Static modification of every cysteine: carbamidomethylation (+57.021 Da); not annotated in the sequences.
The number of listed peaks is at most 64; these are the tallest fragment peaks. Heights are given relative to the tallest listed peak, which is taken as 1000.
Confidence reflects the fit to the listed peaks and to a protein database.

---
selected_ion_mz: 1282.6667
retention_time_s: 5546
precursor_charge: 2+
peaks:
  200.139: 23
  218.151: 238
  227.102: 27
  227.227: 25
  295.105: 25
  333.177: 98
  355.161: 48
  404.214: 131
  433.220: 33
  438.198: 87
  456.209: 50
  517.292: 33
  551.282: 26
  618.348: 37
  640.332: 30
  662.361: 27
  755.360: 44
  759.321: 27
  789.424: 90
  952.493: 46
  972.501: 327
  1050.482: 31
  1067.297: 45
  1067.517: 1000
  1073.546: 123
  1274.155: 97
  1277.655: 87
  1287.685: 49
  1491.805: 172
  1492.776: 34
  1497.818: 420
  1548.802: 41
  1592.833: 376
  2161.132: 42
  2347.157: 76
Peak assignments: 218.151 (y2); 333.177 (y3); 404.214 (y4); 517.292 (y5); 618.348 (y6); 972.501 (y9); 1073.546 (y10); 1287.685 (y12); 1497.818 (y14); 433.220 (b3); 789.424 (b7); 952.493 (b8); 1067.517 (b9); 1277.655 (b11); 1491.805 (b13); 1592.833 (b14); 2161.132 (b19); 2347.157 (b21); 200.139 (y2-H2O); 1050.482 (b9-NH3); 1274.155 (precursor-NH3++); 227.102 (int. PE); 355.161 (int. PEQ); 456.209 (int. TPEQ); 640.332 (int. PEQTIA)
Sequences that fit:
1. RFESGIVYDPITLTPEQTIADAK - 0.99
Calculated monoisotopic mass: 2563.3170 Da; Precursor error: +0.7 ppm; Explained intensity: 91%; Backbone bonds with an ion: 12 of 22; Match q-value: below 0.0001; Source protein: Inosine-5'-monophosphate dehydrogenase (guaB, A1AZL0); Position in protein: 86-108; Observed mass: 2563.319 Da; Order not shown by the fragments: R1-E3, S4-V7, P10-I11, T12-L13, P15-Q17, A22-K23

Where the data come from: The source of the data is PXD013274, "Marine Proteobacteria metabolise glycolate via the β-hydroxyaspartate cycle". The biological material was derived from Paracoccus denitrificans PD1222. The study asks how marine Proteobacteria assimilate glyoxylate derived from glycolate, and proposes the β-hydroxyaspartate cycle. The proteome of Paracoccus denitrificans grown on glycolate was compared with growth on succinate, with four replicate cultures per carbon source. Enzyme used for proteolysis: trypsin. Source instrument: Q Exactive.